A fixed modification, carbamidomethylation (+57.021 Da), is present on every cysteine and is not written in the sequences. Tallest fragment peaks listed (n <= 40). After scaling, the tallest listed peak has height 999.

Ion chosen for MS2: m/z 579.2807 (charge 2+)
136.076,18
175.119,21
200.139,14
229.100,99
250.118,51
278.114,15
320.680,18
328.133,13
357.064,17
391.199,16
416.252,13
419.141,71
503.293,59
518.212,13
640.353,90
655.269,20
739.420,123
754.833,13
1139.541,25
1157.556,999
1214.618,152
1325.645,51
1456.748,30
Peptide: EVDSSHEKAR
Match confidence: 90%
Formula: C46H76N16O19 | Calculated mass: 1156.5473 Da | Explained intensity: 63% | Protein match: Biorientation of chromosomes in cell division protein 1-like 1 (BOD1L1, Q8NFC6) | Position in protein: 1047-1056 | Protein's organism: Homo sapiens | Measured neutral mass: 1156.547 Da | Order taken from the database: E1-S5, E7-A9
Matched peaks:
  175.12 y1
  320.68 y5++
  503.29 y4
  518.21 b5
  640.35 y5
  655.27 b6
  1157.56 p

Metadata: Source organism: Homo sapiens. The sample: strain: HCT116; material: cells; treatment: DSP crosslinking; extract: immunoprecipitation, on-bead tryptic digest. Protease for the digest: trypsin. Source instrument: Q Exactive Plus. Where isotope peaks gave a fragment's charge, it was converted to its singly charged m/z.